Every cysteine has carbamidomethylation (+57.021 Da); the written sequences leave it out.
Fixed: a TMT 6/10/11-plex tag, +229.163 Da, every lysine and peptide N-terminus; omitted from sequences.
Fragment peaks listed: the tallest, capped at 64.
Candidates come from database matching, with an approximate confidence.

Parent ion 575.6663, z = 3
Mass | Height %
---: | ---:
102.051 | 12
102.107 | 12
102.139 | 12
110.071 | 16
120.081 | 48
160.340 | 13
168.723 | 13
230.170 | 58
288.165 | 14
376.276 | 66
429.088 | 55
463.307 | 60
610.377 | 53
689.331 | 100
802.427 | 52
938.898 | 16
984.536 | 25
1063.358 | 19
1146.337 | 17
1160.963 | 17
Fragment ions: 376.276 y1 +K | 463.307 y2 +S | 610.377 y3 +F | 689.331 b4 | 120.081 imm(F) | 230.170 intact tag
Plausible peptides: {"NESEILSLFSK": "confident, 99%"}
Modifications: only the fixed ones; Chemical formula: C72[13C]8H131N15[15N]2O24; Mass error: +0.5 ppm; Explained intensity: 57%; Bonds covered: 4 of 10; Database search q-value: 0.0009

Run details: Taxon: Rattus norvegicus. Recorded for this sample: strain: INS-1E; material: cell lysate; medium: Krebs-Ringer bicarbonate HEPES buffer; multiplexed conditions: high glucose 16.7 mM and low glucose 2.5 mM at 5, 30 and 60 min. The peptides result from digestion with trypsin. The mass spectrometer was LTQ Orbitrap Elite.